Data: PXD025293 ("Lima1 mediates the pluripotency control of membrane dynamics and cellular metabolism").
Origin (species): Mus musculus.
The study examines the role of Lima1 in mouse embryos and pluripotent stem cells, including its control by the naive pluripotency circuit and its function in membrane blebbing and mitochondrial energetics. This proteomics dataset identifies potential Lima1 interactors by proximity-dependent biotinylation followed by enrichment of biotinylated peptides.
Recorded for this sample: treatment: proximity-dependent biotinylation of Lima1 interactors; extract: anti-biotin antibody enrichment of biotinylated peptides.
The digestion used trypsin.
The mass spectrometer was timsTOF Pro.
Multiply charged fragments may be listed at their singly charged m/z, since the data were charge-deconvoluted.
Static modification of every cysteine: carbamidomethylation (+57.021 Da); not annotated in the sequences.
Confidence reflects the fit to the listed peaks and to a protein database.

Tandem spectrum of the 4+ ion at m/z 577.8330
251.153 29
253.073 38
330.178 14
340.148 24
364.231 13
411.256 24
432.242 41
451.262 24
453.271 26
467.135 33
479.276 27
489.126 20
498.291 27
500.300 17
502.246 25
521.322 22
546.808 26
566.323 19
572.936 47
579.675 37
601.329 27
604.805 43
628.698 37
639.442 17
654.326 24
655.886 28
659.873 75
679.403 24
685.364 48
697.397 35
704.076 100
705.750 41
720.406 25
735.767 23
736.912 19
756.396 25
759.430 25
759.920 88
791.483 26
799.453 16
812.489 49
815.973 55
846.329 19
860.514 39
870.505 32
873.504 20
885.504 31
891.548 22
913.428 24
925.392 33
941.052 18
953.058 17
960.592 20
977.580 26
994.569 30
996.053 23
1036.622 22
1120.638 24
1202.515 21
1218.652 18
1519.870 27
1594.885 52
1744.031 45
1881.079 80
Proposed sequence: SLVQHILSLVSHPVLSFLYR, fairly high
Molecular formula: C109H174N28O27
Share of listed intensity explained: 29%
Bond coverage: 9 of 19
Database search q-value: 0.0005
Measured neutral mass: 2307.303 Da
Order not shown by the fragments: S1-Q4, S8-V10, P13-L15, S16-F17, L18-R20
Labelled peaks:
y3	451.26
y9^2	566.32
y10-NH3^2	601.33
y5	685.36
b13-H2O^2	697.40
y13^2	759.43
b7	791.48
b15^2	812.49
y14^2	815.97
b8-H2O	860.51
y16^2	941.05
b18-NH3^2	977.58
y8	994.57
y17-H2O^2	996.05
y10	1218.65
y15	1744.03
y16	1881.08